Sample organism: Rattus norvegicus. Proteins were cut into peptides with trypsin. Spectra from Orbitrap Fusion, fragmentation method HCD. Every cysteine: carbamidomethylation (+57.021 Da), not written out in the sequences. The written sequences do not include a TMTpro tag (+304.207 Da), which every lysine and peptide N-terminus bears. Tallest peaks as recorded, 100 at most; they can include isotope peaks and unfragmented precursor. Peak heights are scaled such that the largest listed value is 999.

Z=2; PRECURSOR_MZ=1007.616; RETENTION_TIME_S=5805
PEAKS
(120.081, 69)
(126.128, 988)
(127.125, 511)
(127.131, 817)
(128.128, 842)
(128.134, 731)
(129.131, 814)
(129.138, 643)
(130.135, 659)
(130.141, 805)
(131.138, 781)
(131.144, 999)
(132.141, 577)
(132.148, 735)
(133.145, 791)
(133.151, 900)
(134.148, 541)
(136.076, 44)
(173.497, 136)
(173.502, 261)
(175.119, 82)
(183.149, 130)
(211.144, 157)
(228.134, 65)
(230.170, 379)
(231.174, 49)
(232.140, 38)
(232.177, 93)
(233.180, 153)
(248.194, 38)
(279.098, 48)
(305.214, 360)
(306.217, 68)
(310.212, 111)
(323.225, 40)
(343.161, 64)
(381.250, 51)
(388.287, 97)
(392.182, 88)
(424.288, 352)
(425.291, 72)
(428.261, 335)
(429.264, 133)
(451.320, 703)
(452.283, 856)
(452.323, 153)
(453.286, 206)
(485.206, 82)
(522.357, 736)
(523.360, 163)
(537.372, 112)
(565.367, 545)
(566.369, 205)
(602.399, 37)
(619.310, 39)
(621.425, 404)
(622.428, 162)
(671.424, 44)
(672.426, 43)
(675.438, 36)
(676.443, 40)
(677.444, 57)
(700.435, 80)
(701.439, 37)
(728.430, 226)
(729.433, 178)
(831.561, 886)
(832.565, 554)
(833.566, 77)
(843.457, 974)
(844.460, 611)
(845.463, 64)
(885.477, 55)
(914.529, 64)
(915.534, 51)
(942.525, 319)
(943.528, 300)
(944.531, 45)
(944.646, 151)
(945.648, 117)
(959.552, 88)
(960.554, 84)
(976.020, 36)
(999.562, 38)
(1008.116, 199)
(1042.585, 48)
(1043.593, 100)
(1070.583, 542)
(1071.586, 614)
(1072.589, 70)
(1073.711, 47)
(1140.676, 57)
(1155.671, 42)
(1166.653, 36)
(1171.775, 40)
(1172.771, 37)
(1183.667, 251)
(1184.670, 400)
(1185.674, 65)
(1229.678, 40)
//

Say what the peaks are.
451.320 [y1], 522.357 [y2], 621.425 [y3], 831.561 [y5], 944.646 [y6], 1171.775 [y8], 452.283 [b1], 565.367 [b2], 728.430 [b3], 843.457 [b4], 942.525 [b5], 1070.583 [b6], 1183.667 [b7], 424.288 [a1], 537.372 [a2], 700.435 [a3], 914.529 [a5], 1042.585 [a6], 1155.671 [a7], 183.149 [int LP-28], 211.144 [int LP], 228.134 [int VQ], 279.098 [int YD], 310.212 [int PIV], 343.161 [int DVQ], 381.250 [int PIVA], 392.182 [int LYD], 120.081 [immonium F], 136.076 [immonium Y], 305.214 [whole tag], 126.128 [tag reporter], 127.125 [tag reporter], 127.131 [tag reporter], 128.128 [tag reporter], 128.134 [tag reporter], 129.131 [tag reporter], 129.138 [tag reporter], 130.135 [tag reporter], 130.141 [tag reporter], 131.138 [tag reporter], 131.144 [tag reporter], 132.141 [tag reporter], 132.148 [tag reporter], 133.145 [tag reporter], 133.151 [tag reporter], 134.148 [tag reporter], 306.217 [whole tag 13C], 425.291 [a1 13C], 452.323 [y1 13C], 453.286 [b1 13C], 523.360 [y2 13C], 566.369 [b2 13C], 622.428 [y3 13C], 701.439 [a3 13C], 729.433 [b3 13C], 832.565 [y5 13C], 833.566 [y5 13C2], 844.460 [b4 13C], 845.463 [b4 13C2], 915.534 [a5 13C], 943.528 [b5 13C], 944.531 [b5 13C2], 945.648 [y6 13C], 1071.586 [b6 13C], 1072.589 [b6 13C2], 1172.771 [y8 13C]

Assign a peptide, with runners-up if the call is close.
FLYDVQLPIVAK
Estimated probability: 99%

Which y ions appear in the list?
y1, y2, y3, y5, y6 and y8.

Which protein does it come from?
Monofunctional C1-tetrahydrofolate synthase, mitochondrial (Mthfd1l, B2GUZ3), residues 856 to 867.

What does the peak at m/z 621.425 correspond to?
The signal at m/z 621.425 corresponds to y3, namely the last 3 residues (VAK), charge 1+.